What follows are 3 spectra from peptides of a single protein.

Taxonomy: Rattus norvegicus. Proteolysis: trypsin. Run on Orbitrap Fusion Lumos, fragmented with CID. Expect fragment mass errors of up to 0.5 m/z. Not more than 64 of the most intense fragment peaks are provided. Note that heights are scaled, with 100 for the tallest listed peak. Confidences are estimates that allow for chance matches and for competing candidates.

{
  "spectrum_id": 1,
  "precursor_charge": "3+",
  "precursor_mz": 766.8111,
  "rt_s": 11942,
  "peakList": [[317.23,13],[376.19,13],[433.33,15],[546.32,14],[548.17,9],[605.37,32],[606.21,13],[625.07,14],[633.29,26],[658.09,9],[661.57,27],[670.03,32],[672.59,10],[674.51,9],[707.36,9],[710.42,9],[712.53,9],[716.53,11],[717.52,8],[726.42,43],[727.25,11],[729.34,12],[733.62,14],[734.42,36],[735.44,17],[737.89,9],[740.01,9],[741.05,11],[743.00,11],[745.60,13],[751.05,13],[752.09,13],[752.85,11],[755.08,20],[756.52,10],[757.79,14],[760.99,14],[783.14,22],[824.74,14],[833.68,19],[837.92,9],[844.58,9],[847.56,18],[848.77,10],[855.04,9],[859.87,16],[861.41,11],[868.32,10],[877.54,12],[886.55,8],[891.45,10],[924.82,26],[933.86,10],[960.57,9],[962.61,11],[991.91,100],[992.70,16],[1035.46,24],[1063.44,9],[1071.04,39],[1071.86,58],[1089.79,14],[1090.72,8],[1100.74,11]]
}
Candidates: {"[+229.1629]-SPPLLK[+229.1629]DELLTSLGK[+229.1629]": "very high, 99%"}
Fragment assignments:
  376.19 y1
  433.33 y2
  546.32 y3
  633.29 y4
  734.42 y5
  847.56 y6
  960.57 y7
  837.92 y11^2+
  991.91 y14^2+
  605.37 b7^2+
  670.03 b8^2+
  726.42 b9^2+
  783.14 b10^2+
  833.68 b11^2+
  317.23 b1 or y4^2+
  760.99 parent-H2O^3+
  735.44 y5 M+1

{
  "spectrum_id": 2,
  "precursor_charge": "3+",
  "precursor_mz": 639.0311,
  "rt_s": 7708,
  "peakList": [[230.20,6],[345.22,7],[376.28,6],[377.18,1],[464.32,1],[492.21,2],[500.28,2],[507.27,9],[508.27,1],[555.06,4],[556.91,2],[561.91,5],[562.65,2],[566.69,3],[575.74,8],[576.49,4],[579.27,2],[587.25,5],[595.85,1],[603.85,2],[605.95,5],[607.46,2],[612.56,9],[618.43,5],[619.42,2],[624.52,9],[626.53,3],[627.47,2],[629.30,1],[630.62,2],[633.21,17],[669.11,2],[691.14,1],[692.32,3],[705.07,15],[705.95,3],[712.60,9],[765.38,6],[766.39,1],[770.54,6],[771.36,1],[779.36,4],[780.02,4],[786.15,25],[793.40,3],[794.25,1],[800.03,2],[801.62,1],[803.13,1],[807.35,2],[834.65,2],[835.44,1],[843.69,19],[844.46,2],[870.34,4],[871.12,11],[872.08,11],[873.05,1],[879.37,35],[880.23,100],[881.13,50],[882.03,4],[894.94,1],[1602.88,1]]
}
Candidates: {"[+229.1629]-DFSLTK[+229.1629]EEMK[+229.1629]": "very high, 99%"}
Fragment assignments:
  376.28 y1
  507.27 y2
  765.38 y4
  561.91 y5^2+
  612.56 y6^2+
  712.60 y8^2+
  786.15 y9^2+
  345.22 b1
  492.21 b2
  579.27 b3
  692.32 b4
  793.40 b5
  575.74 b6^2+
  705.07 b8^2+
  770.54 b9^2+
  618.43 y3-H2O
  633.21 parent-H2O^3+
  377.18 y1 M+1
  508.27 y2 M+1
  619.42 y3-H2O M+1
  766.39 y4 M+1
  794.25 b5 M+1

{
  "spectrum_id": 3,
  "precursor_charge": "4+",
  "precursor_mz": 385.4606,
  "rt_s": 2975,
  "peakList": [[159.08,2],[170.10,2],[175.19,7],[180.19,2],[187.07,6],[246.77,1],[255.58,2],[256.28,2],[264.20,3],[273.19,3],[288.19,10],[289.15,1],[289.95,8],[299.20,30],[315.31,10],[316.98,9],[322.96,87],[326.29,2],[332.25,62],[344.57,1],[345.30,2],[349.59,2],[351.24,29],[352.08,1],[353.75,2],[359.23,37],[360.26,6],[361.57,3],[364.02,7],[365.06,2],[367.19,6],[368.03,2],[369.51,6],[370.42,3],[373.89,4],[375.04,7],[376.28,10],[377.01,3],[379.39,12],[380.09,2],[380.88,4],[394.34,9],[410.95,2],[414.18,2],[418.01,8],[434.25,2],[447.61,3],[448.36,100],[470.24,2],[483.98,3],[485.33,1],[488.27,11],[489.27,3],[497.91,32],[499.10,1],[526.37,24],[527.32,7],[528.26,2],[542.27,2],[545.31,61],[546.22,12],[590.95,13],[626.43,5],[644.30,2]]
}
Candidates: {"[+229.1629]-RNEHEVGEAIR": "very high, 99%"}
Fragment assignments:
  175.19 y1
  288.19 y2
  359.23 y3
  488.27 y4
  545.31 y5
  273.19 y5^2+
  644.30 y6
  322.96 y6^2+
  315.31 b3^2+
  448.36 b5^2+
  299.20 b5^3+
  497.91 b6^2+
  332.25 b6^3+
  526.37 b7^2+
  351.24 b7^3+
  590.95 b8^2+
  394.34 b8^3+
  418.01 b9^3+
  470.24 y4-H2O
  360.26 y3 M+1
  489.27 y4 M+1
  546.22 y5 M+1

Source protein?
Aldo-keto reductase family 1 member D1 (Akr1d1, P31210).

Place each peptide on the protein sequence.
RNEHEVGEAIR (58-68), SPPLLKDELLTSLGK (235-249), DFSLTKEEMK (288-297).

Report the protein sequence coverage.
Residues covered: 36; residues in the protein: 326; coverage: 11%.